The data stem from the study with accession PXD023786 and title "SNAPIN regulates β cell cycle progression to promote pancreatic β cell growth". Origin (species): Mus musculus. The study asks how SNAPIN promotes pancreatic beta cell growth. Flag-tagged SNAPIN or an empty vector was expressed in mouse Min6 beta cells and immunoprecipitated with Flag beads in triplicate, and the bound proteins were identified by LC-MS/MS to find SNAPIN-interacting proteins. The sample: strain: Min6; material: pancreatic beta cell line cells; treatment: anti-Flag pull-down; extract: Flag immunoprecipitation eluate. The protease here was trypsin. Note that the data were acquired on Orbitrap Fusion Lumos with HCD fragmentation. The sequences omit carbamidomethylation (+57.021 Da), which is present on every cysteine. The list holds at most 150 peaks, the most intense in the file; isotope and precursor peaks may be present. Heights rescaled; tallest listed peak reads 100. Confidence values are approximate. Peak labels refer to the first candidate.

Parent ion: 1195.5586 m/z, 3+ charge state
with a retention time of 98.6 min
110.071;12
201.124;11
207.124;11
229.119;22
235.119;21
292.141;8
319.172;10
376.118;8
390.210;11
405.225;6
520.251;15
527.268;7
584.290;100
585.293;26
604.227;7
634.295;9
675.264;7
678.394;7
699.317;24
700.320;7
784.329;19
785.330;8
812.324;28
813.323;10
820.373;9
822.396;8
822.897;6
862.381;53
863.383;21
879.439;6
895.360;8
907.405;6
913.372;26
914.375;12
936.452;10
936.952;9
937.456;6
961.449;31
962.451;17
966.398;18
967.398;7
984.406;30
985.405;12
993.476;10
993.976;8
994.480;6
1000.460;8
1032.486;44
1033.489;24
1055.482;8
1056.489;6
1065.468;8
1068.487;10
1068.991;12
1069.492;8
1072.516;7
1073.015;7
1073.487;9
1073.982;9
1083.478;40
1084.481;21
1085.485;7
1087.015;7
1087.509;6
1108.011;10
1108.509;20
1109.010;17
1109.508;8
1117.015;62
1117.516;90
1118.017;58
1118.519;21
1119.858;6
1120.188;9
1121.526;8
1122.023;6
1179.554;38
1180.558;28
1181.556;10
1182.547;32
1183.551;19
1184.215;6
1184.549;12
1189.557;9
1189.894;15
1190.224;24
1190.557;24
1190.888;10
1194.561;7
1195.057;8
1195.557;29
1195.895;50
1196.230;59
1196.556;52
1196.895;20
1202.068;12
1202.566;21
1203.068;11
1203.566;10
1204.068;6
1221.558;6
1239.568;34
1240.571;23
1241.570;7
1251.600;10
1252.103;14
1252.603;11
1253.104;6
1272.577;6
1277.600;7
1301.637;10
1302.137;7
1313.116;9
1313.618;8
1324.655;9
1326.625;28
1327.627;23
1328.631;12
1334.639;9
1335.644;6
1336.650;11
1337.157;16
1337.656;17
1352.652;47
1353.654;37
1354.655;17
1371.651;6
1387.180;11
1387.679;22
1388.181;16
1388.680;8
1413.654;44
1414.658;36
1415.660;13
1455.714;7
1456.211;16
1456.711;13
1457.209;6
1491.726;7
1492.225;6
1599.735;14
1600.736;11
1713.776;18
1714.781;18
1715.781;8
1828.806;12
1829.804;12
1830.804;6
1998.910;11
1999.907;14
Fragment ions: 319.172 y3 +GSR; 390.210 y4 +A; 527.268 y5 +H; 584.290 y6 +G; 699.317 y7 +D; 862.381 y8 +Y; 961.449 y9 +V; 1032.486 y10 +A; 1179.554 y11 +F; 1326.625 y12 +F; 1413.654 y13 +S; 1599.735 y14 +W; 1713.776 y15 +N; 1828.806 y16 +D; 1998.910 y18 +GL; 1068.487 y19++ +H; 1117.015 y20++ +P; 1202.068 y22++ +GI; 1251.600 y23++ +V; 1336.650 y25++ +AV; 1387.180 y26++ +T; 1455.714 y27++ +H; 229.119 b2 +VE; 604.227 b5 +MED; 675.264 b6 +A; 812.324 b7 +H; 913.372 b8 +T; 984.406 b9 +A; 1083.478 b10 +V; 1182.547 b11 +V; 1239.568 b12 +G; 1352.652 b13 +I; 822.396 b16++ +PHG; 936.452 b18++ +LD; 993.476 b19++ +N; 1108.011 y20-H2O++; 1108.509 y20-NH3++; 895.360 b8-H2O; 966.398 b9-H2O; 1065.468 b10-H2O; 1221.558 b12-H2O; 1334.639 b13-H2O; 1121.526 b21-NH3++; 201.124 a2; 784.329 a7; 1055.482 a10; 1324.655 a13; 1189.557 prec-H2O+++; 1195.557 prec+++; 207.124 int PH-CO; 235.119 int PH; 292.141 int PHG; 376.118 int MED; 405.225 int GIPH; 520.251 int PHGLD; 634.295 int PHGLDN; 110.071 immonium H; 585.293 y6 M+1; 700.320 y7 M+1; 785.330 a7 M+1; 813.323 b7 M+1; 822.897 b16++ M+1; 863.383 y8 M+1; 914.375 b8 M+1; 936.952 b18++ M+1; 937.456 b18++ M+2; 962.451 y9 M+1; 967.398 b9-H2O M+1; 985.405 b9 M+1; 993.976 b19++ M+1; 994.480 b19++ M+2; 1033.489 y10 M+1; 1056.489 a10 M+1; 1068.991 y19++ M+1; 1069.492 y19++ M+2; 1084.481 b10 M+1; 1085.485 b10 M+2; 1109.010 y20-NH3++ M+1; 1109.508 y20-NH3++ M+2; 1117.516 y20++ M+1; 1118.017 y20++ M+2; 1118.519 y20++ M+3; 1122.023 b21-NH3++ M+1; 1180.558 y11 M+1; 1181.556 y11 M+2; 1183.551 b11 M+1; 1184.549 b11 M+2; 1189.894 prec-H2O+++ M+1; 1190.224 prec-H2O+++ M+2; 1190.557 prec-H2O+++ M+3; 1195.895 prec+++ M+1; 1196.230 prec+++ M+2; 1196.556 prec+++ M+3; 1202.566 y22++ M+1; 1203.068 y22++ M+2; 1203.566 y22++ M+3; 1240.571 b12 M+1; 1241.570 b12 M+2; 1252.103 y23++ M+1; 1252.603 y23++ M+2; 1253.104 y23++ M+3; 1327.627 y12 M+1; 1328.631 y12 M+2; 1335.644 b13-H2O M+1; 1337.157 y25++ M+1; 1337.656 y25++ M+2; 1353.654 b13 M+1; 1354.655 b13 M+2; 1387.679 y26++ M+1; 1388.181 y26++ M+2; 1388.680 y26++ M+3; 1414.658 y13 M+1; 1415.660 y13 M+2; 1456.211 y27++ M+1; 1456.711 y27++ M+2; 1457.209 y27++ M+3; 1600.736 y14 M+1; 1714.781 y15 M+1; 1715.781 y15 M+2; 1829.804 y16 M+1; 1830.804 y16 M+2; 1999.907 y18 M+1
Proposed peptide: VEMEDAHTAVVGIPHGLDNWSFFAVYDGHAGSR, probability 0.99
Molecular formula: C160H230N44O49S | Calculated monoisotopic mass: 3583.6579 Da | Share of listed intensity explained: 91% | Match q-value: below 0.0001 | From protein: Protein phosphatase 1B (Ppm1b, P36993) | Location: 34-66 | Species: Mus musculus | Measured neutral mass: 3583.654 Da | Stretches of unproven order: V1-E2, M3-D5, G31-R33